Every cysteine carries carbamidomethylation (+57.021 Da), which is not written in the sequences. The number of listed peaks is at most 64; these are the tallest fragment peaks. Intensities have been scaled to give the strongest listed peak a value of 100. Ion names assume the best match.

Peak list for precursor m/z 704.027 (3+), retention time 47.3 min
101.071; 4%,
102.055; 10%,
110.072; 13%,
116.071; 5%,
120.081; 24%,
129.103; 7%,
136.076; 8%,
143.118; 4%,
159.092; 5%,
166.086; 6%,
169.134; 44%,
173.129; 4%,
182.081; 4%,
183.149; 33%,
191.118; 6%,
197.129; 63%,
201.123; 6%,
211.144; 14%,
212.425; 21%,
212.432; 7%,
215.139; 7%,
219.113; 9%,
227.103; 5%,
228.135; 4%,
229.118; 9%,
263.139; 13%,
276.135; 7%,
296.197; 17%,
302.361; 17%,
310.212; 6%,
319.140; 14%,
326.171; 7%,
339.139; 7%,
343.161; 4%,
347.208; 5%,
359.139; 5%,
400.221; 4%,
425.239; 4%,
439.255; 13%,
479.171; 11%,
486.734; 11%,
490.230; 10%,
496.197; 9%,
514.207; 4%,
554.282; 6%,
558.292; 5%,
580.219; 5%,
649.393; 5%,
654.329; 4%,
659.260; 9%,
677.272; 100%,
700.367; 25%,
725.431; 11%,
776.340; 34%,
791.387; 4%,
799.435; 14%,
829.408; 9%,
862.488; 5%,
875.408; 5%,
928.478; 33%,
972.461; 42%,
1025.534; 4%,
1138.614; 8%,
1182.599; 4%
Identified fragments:
| m/z | ion |
|---|---|
| 102.055 | imm E |
| 110.072 | imm H |
| 120.081 | imm F |
| 136.076 | imm Y |
| 169.134 | internal-PV-CO |
| 182.081 | y1 |
| 183.149 | internal-PI-CO |
| 191.118 | a2 |
| 197.129 | internal-PV |
| 201.123 | internal-VE-CO |
| 211.144 | internal-PI |
| 219.113 | b2 |
| 227.103 | internal-EP |
| 228.135 | internal-AGV |
| 229.118 | internal-VE |
| 276.135 | b3 |
| 296.197 | internal-PVV |
| 310.212 | internal-PIV |
| 319.140 | y2 |
| 326.171 | internal-DPI |
| 339.139 | y5(2+) |
| 343.161 | internal-AGVD |
| 359.139 | internal-PTC |
| 425.239 | internal-VDPI |
| 439.255 | internal-PIVE |
| 479.171 | y3 |
| 486.734 | y8(2+) |
| 490.230 | b5 |
| 496.197 | internal-PTCH |
| 580.219 | y4 |
| 649.393 | internal-PIVEPI |
| 654.329 | internal-PVVPTC |
| 659.260 | y5-H2O |
| 677.272 | y5 |
| 700.367 | b7 |
| 776.340 | y6 |
| 799.435 | b8 |
| 875.408 | y7 |
| 928.478 | b9 |
| 972.461 | y8 |
| 1025.534 | b10 |
| 1138.614 | b11 |
| 1182.599 | y10 |
Candidate: FAGVDPIVEPIPVVPTCHY 99%
Molecular formula: C99H148N22O27S | Calculated monoisotopic mass: 2109.0605 Da | From protein: Succinate dehydrogenase flavoprotein subunit (sdhA, A0AAN5KTJ4) | Organism: Legionella pneumophila | Neutral mass: 2109.059 Da | Peptide ends: one end was not made by the enzyme | Order not fixed by the main ion series: F1-A2, V4-D5, P6-I7

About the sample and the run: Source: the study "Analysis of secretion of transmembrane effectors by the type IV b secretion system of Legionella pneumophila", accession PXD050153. The sample was taken from Legionella pneumophila. The enzyme used for digestion was trypsin. How were the spectra acquired? On Q Exactive, using HCD.